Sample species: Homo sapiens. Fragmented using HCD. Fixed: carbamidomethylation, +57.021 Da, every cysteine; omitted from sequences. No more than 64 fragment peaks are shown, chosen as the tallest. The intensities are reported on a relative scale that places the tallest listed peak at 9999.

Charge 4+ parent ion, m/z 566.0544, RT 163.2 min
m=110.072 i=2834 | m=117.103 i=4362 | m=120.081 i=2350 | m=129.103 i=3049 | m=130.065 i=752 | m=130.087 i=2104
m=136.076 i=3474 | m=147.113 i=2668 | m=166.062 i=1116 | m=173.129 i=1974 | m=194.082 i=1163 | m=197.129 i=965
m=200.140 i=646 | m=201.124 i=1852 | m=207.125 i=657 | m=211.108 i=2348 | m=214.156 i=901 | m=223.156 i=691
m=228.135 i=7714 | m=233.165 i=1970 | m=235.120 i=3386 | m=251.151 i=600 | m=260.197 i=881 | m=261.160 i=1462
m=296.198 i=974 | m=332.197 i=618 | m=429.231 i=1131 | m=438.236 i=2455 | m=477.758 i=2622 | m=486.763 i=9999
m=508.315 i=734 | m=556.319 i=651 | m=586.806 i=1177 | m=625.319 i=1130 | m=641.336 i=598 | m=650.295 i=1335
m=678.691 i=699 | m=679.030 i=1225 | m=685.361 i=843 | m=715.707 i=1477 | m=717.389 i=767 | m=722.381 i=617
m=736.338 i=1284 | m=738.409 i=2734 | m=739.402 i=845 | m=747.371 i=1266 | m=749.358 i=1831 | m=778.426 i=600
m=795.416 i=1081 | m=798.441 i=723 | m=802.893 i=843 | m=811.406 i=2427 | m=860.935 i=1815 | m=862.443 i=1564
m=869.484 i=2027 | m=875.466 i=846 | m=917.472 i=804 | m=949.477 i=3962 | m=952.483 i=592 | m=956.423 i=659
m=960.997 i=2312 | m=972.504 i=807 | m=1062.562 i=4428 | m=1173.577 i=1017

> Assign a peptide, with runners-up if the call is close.
VQISLVQYSRDPHTEFTLK
Probability correct: 0.99

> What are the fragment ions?
immonium H (110.07) | immonium F (120.08) | y(1)-18 (129.10) | y(1)-17 (130.09) | immonium Y (136.08) | y(1) (147.11) | int. IS-28 (173.13) | a(2) (200.14) | int. IS (201.12) | int. PH-28 (207.13) | b(2)-17 (211.11) | b(2) (228.14) | int. PH (235.12) | y(2) (260.20) | y(7)-18^2+ (429.23) | y(7)^2+ (438.24) | y(8)-18^2+ (477.76) | y(8)^2+ (486.76) | y(4) (508.32) | y(17)^3+ (678.69) | y(17)^3+ isotope (679.03) | b(12)-17^2+ (685.36) | y(6) (738.41) | y(12)^2+ (747.37) | y(13)-17^2+ (802.89) | y(13)^2+ (811.41) | y(14)^2+ (860.94) | y(7) (875.47) | y(15)^2+ (917.47) | y(16)-17^2+ (952.48) | y(16)^2+ (961.00) | y(8) (972.50)

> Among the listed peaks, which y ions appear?
y1, y2, y4, y6, y7, y8, y12, y13, y14, y15, y16 and y17.

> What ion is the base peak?
The peak at m/z 486.763 is assigned to y(8)^2+, which represents the last 8 residues (PHTEFTLK), charge 2+.